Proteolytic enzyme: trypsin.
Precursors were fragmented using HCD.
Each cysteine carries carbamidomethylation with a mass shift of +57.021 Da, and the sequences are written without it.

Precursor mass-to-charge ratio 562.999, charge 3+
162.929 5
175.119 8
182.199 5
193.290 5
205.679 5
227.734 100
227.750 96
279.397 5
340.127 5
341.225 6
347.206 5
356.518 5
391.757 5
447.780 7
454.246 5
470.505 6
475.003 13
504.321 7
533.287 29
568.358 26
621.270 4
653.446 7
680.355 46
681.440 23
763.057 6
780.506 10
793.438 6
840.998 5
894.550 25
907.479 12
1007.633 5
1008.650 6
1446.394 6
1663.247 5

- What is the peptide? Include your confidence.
  RVQAILVNIFGGIMR (99%)

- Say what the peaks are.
  y1 at 175.12 | b6++ at 341.23 | b8++ at 447.78 | y8++ at 454.25 | b9++ at 504.32 | y5 at 533.29 | b5 at 568.36 | a6 at 653.45 | y6 at 680.36 | b6 at 681.44 | b7 at 780.51 | y7 at 793.44 | b8 at 894.55 | y8 at 907.48 | b9 at 1007.63

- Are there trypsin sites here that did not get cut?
  Cleavage did not occur after R1; the total is 1.

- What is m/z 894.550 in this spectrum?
  The peak at m/z 894.550 is assigned to b8, which represents the first 8 residues (RVQAILVN), charge 1+.

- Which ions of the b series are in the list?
  b5, b6, b7, b8 and b9.

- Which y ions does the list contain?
  y1, y5, y6, y7 and y8.